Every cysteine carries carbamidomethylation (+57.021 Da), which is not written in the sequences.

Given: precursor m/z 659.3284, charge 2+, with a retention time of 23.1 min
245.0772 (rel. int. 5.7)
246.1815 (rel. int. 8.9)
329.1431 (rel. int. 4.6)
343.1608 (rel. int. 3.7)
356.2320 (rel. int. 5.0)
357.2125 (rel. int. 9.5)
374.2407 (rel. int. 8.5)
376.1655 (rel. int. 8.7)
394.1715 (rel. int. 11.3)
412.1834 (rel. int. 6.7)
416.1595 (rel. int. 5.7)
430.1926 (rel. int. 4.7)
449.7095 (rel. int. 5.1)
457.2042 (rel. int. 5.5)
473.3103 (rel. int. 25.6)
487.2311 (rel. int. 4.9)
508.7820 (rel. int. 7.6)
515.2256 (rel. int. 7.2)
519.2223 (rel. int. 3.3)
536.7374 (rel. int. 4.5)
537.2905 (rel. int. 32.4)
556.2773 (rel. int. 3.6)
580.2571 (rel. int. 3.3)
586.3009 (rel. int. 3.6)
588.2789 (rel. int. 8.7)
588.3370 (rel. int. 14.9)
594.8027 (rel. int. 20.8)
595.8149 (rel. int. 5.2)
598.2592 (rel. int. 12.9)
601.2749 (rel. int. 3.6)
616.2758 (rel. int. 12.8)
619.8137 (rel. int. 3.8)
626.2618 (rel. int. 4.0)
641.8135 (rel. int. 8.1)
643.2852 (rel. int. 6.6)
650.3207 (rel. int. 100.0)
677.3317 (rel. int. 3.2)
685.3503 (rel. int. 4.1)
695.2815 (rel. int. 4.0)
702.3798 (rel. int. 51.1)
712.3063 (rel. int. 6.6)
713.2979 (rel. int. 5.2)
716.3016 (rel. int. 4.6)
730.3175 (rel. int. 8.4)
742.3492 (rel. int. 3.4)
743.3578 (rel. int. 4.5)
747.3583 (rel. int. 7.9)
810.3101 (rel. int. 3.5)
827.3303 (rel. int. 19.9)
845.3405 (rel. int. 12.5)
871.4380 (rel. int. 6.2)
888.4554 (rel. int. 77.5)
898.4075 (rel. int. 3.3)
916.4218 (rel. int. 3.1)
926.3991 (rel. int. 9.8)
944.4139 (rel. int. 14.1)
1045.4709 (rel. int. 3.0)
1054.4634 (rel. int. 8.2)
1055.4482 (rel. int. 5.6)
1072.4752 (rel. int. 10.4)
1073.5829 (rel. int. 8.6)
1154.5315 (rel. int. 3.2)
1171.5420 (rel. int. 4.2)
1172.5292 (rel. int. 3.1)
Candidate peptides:
* EDGKWNN(+0.98)VQVK [0.99]
Formula: C57H88N16O20; Precursor error: +4.7 ppm; Intensity explained: 83%; Residues whose order the peaks leave open: none
Assigned peaks: 245.08 [b2], 246.18 [y2], 343.16 [int(N(+0.98)VQ)], 356.23 [y3-H2O], 357.21 [y3-NH3], 374.24 [y3], 412.18 [b4-H2O], 416.16 [int(WNN(+0.98))], 430.19 [b4], 457.20 [int(NN(+0.98)VQ)], 473.31 [y4], 487.23 [int(DGKW)], 508.78 [y8(2+)], 515.23 [int(WNN(+0.98)V)], 536.74 [b9(2+)], 537.29 [y9(2+)], 588.28 [a5], 588.34 [y5], 594.80 [y10(2+)], 598.26 [b5-H2O], 616.28 [b5], 650.32 [prec-H2O(2+)], 685.35 [y6-NH3], 702.38 [y6], 712.31 [b6-H2O], 713.30 [b6-NH3], 730.32 [b6], 827.33 [b7-H2O], 845.34 [b7], 871.44 [y7-NH3], 888.46 [y7], 916.42 [a8], 926.40 [b8-H2O], 944.41 [b8], 1054.46 [b9-H2O], 1055.45 [b9-NH3], 1072.48 [b9], 1073.58 [y9], 1171.54 [b10]

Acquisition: Source organism: Adineta vaga. Recorded for this sample: material: whole animal soluble protein extract. Protease: trypsin. MS/MS acquired on timsTOF Pro.